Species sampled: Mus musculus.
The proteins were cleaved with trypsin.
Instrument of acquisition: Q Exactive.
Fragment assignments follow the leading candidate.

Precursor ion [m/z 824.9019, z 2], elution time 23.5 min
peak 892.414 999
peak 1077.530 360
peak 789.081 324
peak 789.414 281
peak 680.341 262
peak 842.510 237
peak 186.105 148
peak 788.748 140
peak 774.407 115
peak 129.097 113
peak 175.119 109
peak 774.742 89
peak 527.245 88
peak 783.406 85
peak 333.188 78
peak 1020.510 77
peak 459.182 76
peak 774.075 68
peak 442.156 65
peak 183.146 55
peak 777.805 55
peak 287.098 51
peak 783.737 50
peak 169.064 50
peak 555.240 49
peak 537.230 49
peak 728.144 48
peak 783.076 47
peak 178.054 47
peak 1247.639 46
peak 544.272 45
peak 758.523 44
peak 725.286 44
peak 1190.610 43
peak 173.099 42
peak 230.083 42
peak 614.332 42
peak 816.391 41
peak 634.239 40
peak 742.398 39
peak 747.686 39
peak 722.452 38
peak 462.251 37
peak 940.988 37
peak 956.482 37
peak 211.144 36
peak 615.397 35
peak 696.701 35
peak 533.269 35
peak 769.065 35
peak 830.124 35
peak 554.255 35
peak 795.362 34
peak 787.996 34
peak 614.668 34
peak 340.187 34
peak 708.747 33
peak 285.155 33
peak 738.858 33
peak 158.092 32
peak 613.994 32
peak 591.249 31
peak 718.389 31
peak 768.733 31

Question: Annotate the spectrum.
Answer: {"y1-NH3": 158.092, "y1": 175.119, "internal NGL": 285.155, "internal DNG": 287.098, "y3": 333.188, "b5-NH3": 442.156, "b5": 459.182, "y5": 533.269, "b6-H2O": 554.255, "b6-NH3": 555.240, "y6": 680.341, "y14^2": 738.858, "y7": 795.362, "parent-NH3^2": 816.391, "y8": 892.414, "y9": 1020.510, "y10": 1077.530, "y11": 1190.610, "y12": 1247.639}

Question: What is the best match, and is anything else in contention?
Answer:
- ATDNGLGKPDFAEASR (very high, 99%)

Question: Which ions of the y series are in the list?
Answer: y1, y3, y5, y6, y7, y8, y9, y10, y11, y12 and y14.

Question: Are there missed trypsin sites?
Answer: There are none.

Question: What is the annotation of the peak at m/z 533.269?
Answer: m/z 533.269 = y5; the last 5 residues (AEASR), charge 1+.